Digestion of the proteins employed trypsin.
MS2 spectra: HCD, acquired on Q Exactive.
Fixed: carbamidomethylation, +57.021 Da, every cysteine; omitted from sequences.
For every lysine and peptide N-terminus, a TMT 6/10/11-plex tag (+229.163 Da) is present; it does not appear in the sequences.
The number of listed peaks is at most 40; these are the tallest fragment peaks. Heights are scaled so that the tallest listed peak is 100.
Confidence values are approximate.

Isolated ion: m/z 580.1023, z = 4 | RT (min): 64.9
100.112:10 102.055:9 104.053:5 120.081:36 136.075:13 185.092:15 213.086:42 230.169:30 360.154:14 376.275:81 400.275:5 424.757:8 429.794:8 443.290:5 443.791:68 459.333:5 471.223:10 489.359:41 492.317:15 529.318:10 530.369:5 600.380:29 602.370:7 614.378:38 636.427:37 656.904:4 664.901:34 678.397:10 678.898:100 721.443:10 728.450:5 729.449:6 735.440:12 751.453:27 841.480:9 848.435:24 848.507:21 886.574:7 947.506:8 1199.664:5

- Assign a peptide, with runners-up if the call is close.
  GIEKPPFELPDFIK, firm

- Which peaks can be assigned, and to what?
  102.055  E immonium
120.081  F immonium
185.092  PD-28 internal
213.086  PD internal
230.169  cleaved tag
360.154  PDF internal
376.275  y1
400.275  b2
424.757  y5^2
443.791  b4^2
471.223  PPFE internal
489.359  y2
492.317  b5^2
529.318  b3
614.378  b7^2
636.427  y3
678.898  b8^2
735.440  b9^2
751.453  y4
841.480  b11^2
848.507  y5
886.574  b4

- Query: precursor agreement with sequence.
  Theoretical m/z 580.0998; mass error +4.3 ppm.

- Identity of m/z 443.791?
  m/z 443.791 corresponds to b4^2, i.e. the first 4 residues (GIEK), charge 2+.

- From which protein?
  Splicing factor 3B subunit 2 (SF3B2, Q13435), residues 516 to 529.